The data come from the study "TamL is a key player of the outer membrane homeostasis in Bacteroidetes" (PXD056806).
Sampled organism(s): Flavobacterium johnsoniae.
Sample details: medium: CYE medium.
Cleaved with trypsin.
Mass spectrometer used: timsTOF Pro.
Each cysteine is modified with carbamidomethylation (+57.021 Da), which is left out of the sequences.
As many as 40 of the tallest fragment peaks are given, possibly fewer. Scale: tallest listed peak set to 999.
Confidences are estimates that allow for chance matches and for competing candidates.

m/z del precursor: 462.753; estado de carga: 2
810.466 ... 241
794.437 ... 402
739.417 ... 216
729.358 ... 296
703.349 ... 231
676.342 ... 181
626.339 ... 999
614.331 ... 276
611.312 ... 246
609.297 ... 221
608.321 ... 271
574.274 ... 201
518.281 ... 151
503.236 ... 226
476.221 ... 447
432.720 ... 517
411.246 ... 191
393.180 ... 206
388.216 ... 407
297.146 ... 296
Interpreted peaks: [(411.246, "y(3) +HVR"), (626.339, "y(5) +NT"), (739.417, "y(6) +I"), (810.466, "y(7) +A"), (608.321, "y(5)-18")]
Top candidate: NAINTHVR
Estimated confidence: 99%
Competing matches: -
Modifications: none; Theoretical neutral mass: 923.4937 Da; Backbone bonds with an ion: 4 of 7